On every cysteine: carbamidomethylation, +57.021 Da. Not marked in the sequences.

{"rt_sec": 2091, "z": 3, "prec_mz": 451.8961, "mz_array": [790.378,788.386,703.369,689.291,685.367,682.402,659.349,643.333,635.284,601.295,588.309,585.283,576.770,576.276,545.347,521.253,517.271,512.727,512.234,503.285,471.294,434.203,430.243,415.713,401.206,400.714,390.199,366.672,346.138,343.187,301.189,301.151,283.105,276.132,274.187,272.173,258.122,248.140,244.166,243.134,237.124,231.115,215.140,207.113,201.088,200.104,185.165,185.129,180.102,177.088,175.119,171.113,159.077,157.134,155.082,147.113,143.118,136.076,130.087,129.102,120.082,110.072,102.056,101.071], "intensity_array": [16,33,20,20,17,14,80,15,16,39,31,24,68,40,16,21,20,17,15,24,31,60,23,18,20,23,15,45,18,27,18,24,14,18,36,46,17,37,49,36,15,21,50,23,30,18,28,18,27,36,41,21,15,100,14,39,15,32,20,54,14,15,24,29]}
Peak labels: 147.113 y1, 545.347 y4, 682.402 y5, 521.253 y8++, 585.283 y9++, 185.129 b2, 129.102 y1-H2O, 130.087 y1-NH3, 576.276 y9-H2O++, 576.770 y9-NH3++, 157.134 a2, 101.071 Imm-Q, 102.056 Imm-E, 110.072 Imm-H
Potential peptides: {"AIQDDEHELRK": "near certain, 99%"}
Error: -1.5 ppm; Matched intensity: 26%; Bond coverage: 5 of 10; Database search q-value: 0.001; Precursor neutral mass: 1352.666 Da; Order taken from the database: A1-I2, D4-E6, E8-R10

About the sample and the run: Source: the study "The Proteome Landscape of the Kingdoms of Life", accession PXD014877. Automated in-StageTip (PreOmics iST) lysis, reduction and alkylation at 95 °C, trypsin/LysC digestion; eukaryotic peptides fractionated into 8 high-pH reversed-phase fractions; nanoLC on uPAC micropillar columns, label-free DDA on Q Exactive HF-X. Recorded for this sample: organism: Gallus gallus; fraction: high-pH fraction 7. Enzyme: trypsin. Peptides were fragmented with HCD.